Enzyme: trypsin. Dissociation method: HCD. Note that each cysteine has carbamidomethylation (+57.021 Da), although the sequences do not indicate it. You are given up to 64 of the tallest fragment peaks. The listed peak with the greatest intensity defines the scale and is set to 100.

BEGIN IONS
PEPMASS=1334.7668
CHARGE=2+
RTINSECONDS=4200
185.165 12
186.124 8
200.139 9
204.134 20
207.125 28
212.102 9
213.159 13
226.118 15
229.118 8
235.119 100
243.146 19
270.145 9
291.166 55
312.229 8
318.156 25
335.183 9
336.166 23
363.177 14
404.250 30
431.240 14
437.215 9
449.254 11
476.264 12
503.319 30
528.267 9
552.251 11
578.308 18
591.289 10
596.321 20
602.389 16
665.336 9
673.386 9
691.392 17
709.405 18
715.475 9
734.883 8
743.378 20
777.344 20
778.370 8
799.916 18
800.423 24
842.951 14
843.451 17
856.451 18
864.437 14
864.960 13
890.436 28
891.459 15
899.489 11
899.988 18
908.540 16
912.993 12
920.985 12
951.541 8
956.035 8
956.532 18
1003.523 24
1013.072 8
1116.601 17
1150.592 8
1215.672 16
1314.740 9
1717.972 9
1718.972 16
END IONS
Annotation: y2 +GK at 204.134, y3 +S at 291.166, y4 +L at 404.250, y5 +V at 503.319, y6 +V at 602.389, y7 +L at 715.475, y16 at 1717.972, b2 +AK(carb) at 243.146, b5 +PHT at 578.308, b6 +I at 691.392, b8 +FL at 951.541, b15(2+) at 864.437, b16(2+) +L at 920.985, y2-18 at 186.124, b2-17 at 226.118, b6-18 at 673.386, internal LVV at 312.229, internal PHT-18 at 318.156, internal PHT at 336.166, internal PQH at 363.177, internal HIDA at 437.215, internal PHTI at 449.254, internal LPQH at 476.264, internal PQHID at 591.289, internal PHTIF at 596.321, internal PHTIFL at 709.405, y16 isotope at 1718.972
Proposed peptide: AK(carb)PHTIFLPQHIDADLILVVLSGK
Conf.: about even, 55%
Other contenders: (carb)-AKPHTIFLPQHIDADLILVVLSGK (less likely, 30%)
Localization is not certain.